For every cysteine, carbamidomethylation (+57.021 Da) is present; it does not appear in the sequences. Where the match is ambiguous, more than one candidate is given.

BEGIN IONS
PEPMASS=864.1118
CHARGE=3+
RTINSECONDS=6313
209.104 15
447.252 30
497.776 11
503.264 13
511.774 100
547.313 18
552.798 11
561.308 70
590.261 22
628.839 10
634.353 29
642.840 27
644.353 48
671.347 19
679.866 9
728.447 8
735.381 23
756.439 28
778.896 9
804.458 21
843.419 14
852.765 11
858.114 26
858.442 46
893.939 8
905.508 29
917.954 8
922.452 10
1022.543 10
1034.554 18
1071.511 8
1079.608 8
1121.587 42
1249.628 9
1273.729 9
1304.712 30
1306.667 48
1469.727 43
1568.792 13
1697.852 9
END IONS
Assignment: QRTGLSIHEVYGQSETGISSATLR
Estimated confidence: very strong, 99%
PTMs: none
Elemental formula: C109H180N34O39
Mass error: -0.4 ppm
Bonds covered: 13 of 23
From protein: Acyl-coenzyme A synthetase ACSM1, mitochondrial (Acsm1, Q91VA0)
Neutral mass: 2589.314 Da
Ion assignments: [(447.252, "b(8)^2"), (503.264, "b(9)-NH3^2"), (511.774, "b(9)^2"), (547.313, "y(5)"), (552.798, "b(10)-NH3^2"), (561.308, "b(10)^2"), (634.353, "y(6)"), (642.840, "b(11)^2"), (671.347, "b(12)^2"), (728.447, "a(7)"), (735.381, "b(13)^2"), (756.439, "b(7)"), (778.896, "b(14)^2"), (804.458, "y(8)"), (843.419, "b(15)^2"), (858.114, "parent-H2O^3"), (858.442, "parent-NH3^3"), (893.939, "b(16)^2"), (905.508, "y(9)"), (917.954, "y(17)^2"), (922.452, "b(17)^2"), (1022.543, "b(9)"), (1034.554, "y(10)"), (1249.628, "y(12)"), (1306.667, "y(13)"), (1568.792, "y(15)"), (1697.852, "y(16)")]

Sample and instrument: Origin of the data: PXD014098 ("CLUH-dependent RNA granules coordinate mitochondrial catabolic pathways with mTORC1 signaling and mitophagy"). The sample was sourced from Mus musculus. The sample: material: primary hepatocytes; genotype: liver-specific Cluh knockout. Protease used: trypsin. These are HCD spectra acquired on Q Exactive.